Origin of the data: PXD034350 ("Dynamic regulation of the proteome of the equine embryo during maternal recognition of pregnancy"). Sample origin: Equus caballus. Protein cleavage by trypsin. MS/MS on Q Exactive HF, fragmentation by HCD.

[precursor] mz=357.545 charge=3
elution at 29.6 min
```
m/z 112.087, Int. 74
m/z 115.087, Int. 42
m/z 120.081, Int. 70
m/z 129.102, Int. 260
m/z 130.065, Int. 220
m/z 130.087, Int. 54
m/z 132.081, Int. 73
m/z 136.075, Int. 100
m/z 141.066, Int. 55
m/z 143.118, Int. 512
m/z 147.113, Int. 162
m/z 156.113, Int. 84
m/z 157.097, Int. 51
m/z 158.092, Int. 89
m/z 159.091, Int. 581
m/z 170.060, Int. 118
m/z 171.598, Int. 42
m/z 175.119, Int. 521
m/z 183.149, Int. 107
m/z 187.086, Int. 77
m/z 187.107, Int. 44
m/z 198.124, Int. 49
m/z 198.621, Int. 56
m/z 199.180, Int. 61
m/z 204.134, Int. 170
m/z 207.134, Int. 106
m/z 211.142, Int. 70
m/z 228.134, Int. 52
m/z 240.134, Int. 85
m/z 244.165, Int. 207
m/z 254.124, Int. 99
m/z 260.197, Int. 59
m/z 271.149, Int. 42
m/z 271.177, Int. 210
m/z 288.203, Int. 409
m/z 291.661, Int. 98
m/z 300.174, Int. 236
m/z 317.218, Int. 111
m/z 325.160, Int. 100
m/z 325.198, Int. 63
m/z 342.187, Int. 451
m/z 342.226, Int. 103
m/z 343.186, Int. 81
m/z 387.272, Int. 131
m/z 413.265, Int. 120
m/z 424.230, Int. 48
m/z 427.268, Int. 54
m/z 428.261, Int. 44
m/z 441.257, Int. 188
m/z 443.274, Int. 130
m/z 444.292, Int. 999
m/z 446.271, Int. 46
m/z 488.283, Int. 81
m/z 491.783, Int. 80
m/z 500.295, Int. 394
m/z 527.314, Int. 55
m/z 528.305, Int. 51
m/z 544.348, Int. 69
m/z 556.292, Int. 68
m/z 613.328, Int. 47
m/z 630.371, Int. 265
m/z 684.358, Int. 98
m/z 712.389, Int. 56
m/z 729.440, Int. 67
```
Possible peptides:
  ANRVWGVLR | 99%
Modified residues: none; Molecular formula: C48H79N17O11; Theoretical neutral mass: 1069.6145 Da; Share of listed intensity explained: 58%; Bond coverage: 8 of 8; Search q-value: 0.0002; Organism: Equus caballus; Residues the ladder does not order: none
Ions assigned:
```
m/z 112.087, Int. 74 <immonium R-NH3>
m/z 115.087, Int. 42 <?>
m/z 120.081, Int. 70 <?>
m/z 129.102, Int. 260 <internal GV-CO>
m/z 130.065, Int. 220 <?>
m/z 130.087, Int. 54 <?>
m/z 132.081, Int. 73 <?>
m/z 136.075, Int. 100 <?>
m/z 141.066, Int. 55 <?>
m/z 143.118, Int. 512 <?>
m/z 147.113, Int. 162 <?>
m/z 156.113, Int. 84 <?>
m/z 157.097, Int. 51 <internal GV>
m/z 158.092, Int. 89 <a(2)>
m/z 159.091, Int. 581 <immonium W>
m/z 170.060, Int. 118 <?>
m/z 171.598, Int. 42 <b(3) 2+>
m/z 175.119, Int. 521 <y(1)>
m/z 183.149, Int. 107 <?>
m/z 187.086, Int. 77 <?>
m/z 187.107, Int. 44 <?>
m/z 198.124, Int. 49 <?>
m/z 198.621, Int. 56 <?>
m/z 199.180, Int. 61 <?>
m/z 204.134, Int. 170 <?>
m/z 207.134, Int. 106 <?>
m/z 211.142, Int. 70 <?>
m/z 228.134, Int. 52 <?>
m/z 240.134, Int. 85 <?>
m/z 244.165, Int. 207 <?>
m/z 254.124, Int. 99 <?>
m/z 260.197, Int. 59 <?>
m/z 271.149, Int. 42 <internal NR>
m/z 271.177, Int. 210 <y(2)-NH3>
m/z 288.203, Int. 409 <y(2)>
m/z 291.661, Int. 98 <?>
m/z 300.174, Int. 236 <?>
m/z 317.218, Int. 111 <?>
m/z 325.160, Int. 100 <b(3)-NH3>
m/z 325.198, Int. 63 <?>
m/z 342.187, Int. 451 <b(3)>
m/z 342.226, Int. 103 <?>
m/z 343.186, Int. 81 <?>
m/z 387.272, Int. 131 <y(3)>
m/z 413.265, Int. 120 <a(4)>
m/z 424.230, Int. 48 <b(4)-NH3>
m/z 427.268, Int. 54 <y(4)-NH3>
m/z 428.261, Int. 44 <?>
m/z 441.257, Int. 188 <b(4)>
m/z 443.274, Int. 130 <y(7) 2+>
m/z 444.292, Int. 999 <y(4)>
m/z 446.271, Int. 46 <?>
m/z 488.283, Int. 81 <?>
m/z 491.783, Int. 80 <y(8)-NH3 2+>
m/z 500.295, Int. 394 <y(8) 2+>
m/z 527.314, Int. 55 <?>
m/z 528.305, Int. 51 <?>
m/z 544.348, Int. 69 <?>
m/z 556.292, Int. 68 <?>
m/z 613.328, Int. 47 <?>
m/z 630.371, Int. 265 <y(5)>
m/z 684.358, Int. 98 <b(6)>
m/z 712.389, Int. 56 <?>
m/z 729.440, Int. 67 <y(6)>
```